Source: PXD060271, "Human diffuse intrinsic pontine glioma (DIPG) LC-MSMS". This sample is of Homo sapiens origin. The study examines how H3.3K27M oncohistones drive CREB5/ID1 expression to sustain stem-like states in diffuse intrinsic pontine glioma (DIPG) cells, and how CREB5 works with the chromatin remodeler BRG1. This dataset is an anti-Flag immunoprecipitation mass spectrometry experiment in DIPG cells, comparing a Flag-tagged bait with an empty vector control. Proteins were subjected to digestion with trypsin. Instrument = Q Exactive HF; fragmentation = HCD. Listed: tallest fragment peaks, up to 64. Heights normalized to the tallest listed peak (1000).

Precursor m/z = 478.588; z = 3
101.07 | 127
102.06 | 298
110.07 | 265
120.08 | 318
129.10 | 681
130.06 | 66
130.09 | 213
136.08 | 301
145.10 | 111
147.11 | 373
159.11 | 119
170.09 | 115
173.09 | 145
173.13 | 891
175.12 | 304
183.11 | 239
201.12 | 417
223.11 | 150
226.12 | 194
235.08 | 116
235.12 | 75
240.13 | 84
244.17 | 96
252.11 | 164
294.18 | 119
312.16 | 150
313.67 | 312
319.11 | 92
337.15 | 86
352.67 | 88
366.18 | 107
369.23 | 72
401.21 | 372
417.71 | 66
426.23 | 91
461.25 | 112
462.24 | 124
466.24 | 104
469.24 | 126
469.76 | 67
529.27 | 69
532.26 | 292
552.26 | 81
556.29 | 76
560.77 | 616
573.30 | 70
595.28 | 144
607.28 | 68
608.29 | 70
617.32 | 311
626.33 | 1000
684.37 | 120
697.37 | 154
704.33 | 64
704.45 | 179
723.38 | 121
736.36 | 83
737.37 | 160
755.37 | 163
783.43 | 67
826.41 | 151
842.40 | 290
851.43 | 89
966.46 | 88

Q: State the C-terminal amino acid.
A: Arginine [R].

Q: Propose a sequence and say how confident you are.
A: {"SLIGPDQKEYQR": "99%"}

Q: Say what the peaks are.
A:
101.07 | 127 [imm. Q]
102.06 | 298 [imm. E]
110.07 | 265 [?]
120.08 | 318 [?]
129.10 | 681 [?]
130.06 | 66 [?]
130.09 | 213 [?]
136.08 | 301 [imm. Y]
145.10 | 111 [?]
147.11 | 373 [?]
159.11 | 119 [?]
170.09 | 115 [?]
173.09 | 145 [?]
173.13 | 891 [a(2)]
175.12 | 304 [y(1)]
183.11 | 239 [b(2)-H2O]
201.12 | 417 [b(2)]
223.11 | 150 [?]
226.12 | 194 [?]
235.08 | 116 [?]
235.12 | 75 [?]
240.13 | 84 [?]
244.17 | 96 [?]
252.11 | 164 [?]
294.18 | 119 [?]
312.16 | 150 [?]
313.67 | 312 [?]
319.11 | 92 [?]
337.15 | 86 [?]
352.67 | 88 [?]
366.18 | 107 [?]
369.23 | 72 [?]
401.21 | 372 [?]
417.71 | 66 [y(6)-NH3^2]
426.23 | 91 [y(6)^2]
461.25 | 112 [?]
462.24 | 124 [?]
466.24 | 104 [y(3)]
469.24 | 126 [internal-PDQK]
469.76 | 67 [?]
529.27 | 69 [?]
532.26 | 292 [y(8)^2]
552.26 | 81 [y(9)-NH3^2]
556.29 | 76 [?]
560.77 | 616 [y(9)^2]
573.30 | 70 [?]
595.28 | 144 [y(4)]
607.28 | 68 [?]
608.29 | 70 [?]
617.32 | 311 [y(10)^2]
626.33 | 1000 [?]
684.37 | 120 [?]
697.37 | 154 [?]
704.33 | 64 [?]
704.45 | 179 [?]
723.38 | 121 [y(5)]
736.36 | 83 [?]
737.37 | 160 [?]
755.37 | 163 [?]
783.43 | 67 [?]
826.41 | 151 [?]
842.40 | 290 [?]
851.43 | 89 [y(6)]
966.46 | 88 [y(7)]